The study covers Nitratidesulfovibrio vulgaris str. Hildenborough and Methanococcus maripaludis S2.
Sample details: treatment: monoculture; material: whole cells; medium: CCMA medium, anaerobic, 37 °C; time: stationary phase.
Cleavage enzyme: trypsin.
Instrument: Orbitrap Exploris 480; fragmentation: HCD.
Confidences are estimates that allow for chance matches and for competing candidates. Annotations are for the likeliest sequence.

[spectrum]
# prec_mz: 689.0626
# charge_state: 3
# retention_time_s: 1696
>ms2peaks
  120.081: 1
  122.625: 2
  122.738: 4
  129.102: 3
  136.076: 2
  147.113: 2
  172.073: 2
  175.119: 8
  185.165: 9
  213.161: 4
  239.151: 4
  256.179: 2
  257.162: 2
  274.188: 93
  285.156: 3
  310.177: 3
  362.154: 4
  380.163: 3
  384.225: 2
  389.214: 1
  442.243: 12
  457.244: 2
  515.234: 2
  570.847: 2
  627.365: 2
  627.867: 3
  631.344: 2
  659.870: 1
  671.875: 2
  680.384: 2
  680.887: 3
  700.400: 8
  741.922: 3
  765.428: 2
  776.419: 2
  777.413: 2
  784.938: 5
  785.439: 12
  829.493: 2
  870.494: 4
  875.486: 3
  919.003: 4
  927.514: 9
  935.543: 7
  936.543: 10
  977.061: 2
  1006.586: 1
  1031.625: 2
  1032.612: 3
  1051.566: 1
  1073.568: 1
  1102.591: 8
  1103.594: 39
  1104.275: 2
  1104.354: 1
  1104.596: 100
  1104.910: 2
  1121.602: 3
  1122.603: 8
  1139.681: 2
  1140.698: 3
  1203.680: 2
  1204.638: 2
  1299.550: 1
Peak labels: 175.119 y1 +R | 700.400 y6 | 1139.681 y10 | 627.365 y11++ +N | 784.938 y14++ +SID | 213.161 b2 +IV | 384.225 b4 +NG | 776.419 y14-NH3++ | 310.177 b3-NH3 | 185.165 a2
Proposed peptides:
- IVNGISIDNPTLKPSLVER: 0.90
Modifications: none
Calculated mass: 2064.1579 Da
Mass error: +3.9 ppm
Share of listed intensity explained: 10%
Bonds covered: 7 of 18
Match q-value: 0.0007
From protein: Shikimate kinase (aroK, Q6M0F1)
Protein positions: 44-62
Order taken from the database: I1-V2, N3-G4, S6-D8, P10-K13, P14-E18